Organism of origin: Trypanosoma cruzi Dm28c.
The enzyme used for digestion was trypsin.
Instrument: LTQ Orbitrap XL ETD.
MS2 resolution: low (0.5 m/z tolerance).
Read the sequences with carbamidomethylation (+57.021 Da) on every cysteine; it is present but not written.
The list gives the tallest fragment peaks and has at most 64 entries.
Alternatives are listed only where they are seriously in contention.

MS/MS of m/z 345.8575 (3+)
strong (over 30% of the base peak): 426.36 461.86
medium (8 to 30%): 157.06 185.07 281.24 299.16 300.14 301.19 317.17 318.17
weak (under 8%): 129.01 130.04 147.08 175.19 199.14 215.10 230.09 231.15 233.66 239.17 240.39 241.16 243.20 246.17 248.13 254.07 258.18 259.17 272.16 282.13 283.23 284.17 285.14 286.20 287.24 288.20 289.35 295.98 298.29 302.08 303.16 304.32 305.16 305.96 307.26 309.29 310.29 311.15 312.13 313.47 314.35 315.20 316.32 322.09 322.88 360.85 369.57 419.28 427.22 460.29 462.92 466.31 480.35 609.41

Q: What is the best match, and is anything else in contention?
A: IALEEPHAR - very strong

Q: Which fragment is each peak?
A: [(426.36, "y7^2"), (461.86, "y8^2"), (281.24, "b3-NH3"), (185.07, "b2"), (318.17, "b6-H2O^2"), (157.06, "a2 or y1-H2O"), (480.35, "y4"), (175.19, "y1"), (609.41, "y5"), (298.29, "b3"), (246.17, "y2")]